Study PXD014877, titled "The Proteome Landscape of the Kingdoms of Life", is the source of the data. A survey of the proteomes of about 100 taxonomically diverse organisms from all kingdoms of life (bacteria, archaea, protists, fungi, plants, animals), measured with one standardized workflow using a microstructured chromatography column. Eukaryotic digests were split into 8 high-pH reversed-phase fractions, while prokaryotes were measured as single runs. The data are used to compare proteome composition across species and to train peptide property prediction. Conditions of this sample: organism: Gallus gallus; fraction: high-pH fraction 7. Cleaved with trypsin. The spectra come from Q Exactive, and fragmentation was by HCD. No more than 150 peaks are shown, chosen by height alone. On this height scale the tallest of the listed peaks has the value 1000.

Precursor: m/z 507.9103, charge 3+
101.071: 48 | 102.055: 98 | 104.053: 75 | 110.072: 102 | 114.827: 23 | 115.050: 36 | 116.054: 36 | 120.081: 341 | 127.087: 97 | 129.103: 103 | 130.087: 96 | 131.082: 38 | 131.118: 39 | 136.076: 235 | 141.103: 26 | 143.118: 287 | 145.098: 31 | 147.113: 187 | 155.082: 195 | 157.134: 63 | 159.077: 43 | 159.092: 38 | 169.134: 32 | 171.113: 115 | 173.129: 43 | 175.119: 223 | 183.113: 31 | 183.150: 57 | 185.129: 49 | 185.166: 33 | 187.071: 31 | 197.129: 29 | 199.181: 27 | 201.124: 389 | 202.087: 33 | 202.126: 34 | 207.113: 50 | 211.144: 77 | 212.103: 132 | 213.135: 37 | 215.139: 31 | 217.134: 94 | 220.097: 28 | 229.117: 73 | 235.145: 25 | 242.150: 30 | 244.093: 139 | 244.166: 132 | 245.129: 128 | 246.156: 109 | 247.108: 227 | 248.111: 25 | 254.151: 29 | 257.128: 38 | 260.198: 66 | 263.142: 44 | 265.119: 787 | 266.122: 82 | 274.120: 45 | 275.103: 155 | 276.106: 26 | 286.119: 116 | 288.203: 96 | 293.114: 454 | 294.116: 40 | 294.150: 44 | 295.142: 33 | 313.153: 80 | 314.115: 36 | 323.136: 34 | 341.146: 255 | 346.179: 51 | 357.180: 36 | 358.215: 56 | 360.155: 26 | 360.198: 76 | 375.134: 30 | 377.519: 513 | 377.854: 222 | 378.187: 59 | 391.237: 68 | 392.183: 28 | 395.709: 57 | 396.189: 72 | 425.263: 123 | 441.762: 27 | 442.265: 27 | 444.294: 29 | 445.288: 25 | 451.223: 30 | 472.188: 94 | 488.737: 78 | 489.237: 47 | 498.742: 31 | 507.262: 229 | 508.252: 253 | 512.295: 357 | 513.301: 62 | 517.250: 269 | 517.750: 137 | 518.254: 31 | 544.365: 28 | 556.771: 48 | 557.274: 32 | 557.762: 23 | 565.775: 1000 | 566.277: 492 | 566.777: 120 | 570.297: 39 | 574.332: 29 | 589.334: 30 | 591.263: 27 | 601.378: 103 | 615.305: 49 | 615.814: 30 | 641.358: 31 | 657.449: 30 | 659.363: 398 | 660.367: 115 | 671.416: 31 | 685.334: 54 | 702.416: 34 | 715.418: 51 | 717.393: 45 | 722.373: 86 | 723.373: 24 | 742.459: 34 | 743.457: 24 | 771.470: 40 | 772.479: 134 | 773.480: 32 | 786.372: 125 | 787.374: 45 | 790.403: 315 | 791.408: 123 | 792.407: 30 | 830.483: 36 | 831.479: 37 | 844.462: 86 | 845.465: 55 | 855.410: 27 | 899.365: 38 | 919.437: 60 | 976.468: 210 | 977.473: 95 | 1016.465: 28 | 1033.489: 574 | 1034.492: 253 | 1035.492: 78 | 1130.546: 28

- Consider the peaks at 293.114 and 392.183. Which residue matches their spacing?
  For a gap of 99.069, the match is valine (V), with residue mass 99.068.

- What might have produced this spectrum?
  EYVPGGEMFSHLR 0.99

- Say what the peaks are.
  102.06 is a(1), 104.05 is M immonium, 110.07 is H immonium, 115.05 is internal-GG, 120.08 is F immonium, 127.09 is internal-PG-CO, 136.08 is Y immonium, 155.08 is internal-PG, 159.08 is internal-GE-CO, 169.13 is internal-VP-CO, 175.12 is y(1), 187.07 is internal-GE, 197.13 is internal-VP, 212.10 is internal-PGG, 213.14 is y(3)++, 235.15 is internal-YV-CO, 244.09 is internal-GGE, 254.15 is internal-VPG, 263.14 is internal-YV, 265.12 is a(2), 266.12 is a(2) isotope, 275.10 is b(2)-H2O, 276.11 is b(2)-H2O isotope, 288.20 is y(2), 293.11 is b(2), 294.12 is b(2) isotope, 341.15 is internal-PGGE, 375.13 is internal-GGEM, 377.52 is y(10)+++, 377.85 is y(10)+++ isotope, 378.19 is y(10)+++ 2nd isotope, 392.18 is b(3), 395.71 is y(6)++, 425.26 is y(3), 451.22 is y(7)-H2O++, 472.19 is internal-PGGEM, 488.74 is y(8)++, 489.24 is y(8)++ isotope, 512.30 is y(4), 513.30 is y(4) isotope, 517.25 is y(9)++, 517.75 is y(9)++ isotope, 518.25 is y(9)++ 2nd isotope, 556.77 is y(10)-H2O++, 557.27 is y(10)-H2O++ isotope, 565.78 is y(10)++, 566.28 is y(10)++ isotope, 566.78 is y(10)++ 2nd isotope, 615.31 is y(11)++, 641.36 is y(5)-H2O, 659.36 is y(5), 660.37 is y(5) isotope, 790.40 is y(6), 791.41 is y(6) isotope, 792.41 is y(6) 2nd isotope, 976.47 is y(8), 977.47 is y(8) isotope, 1016.47 is y(9)-NH3, 1033.49 is y(9), 1034.49 is y(9) isotope, 1035.49 is y(9) 2nd isotope, 1130.55 is y(10)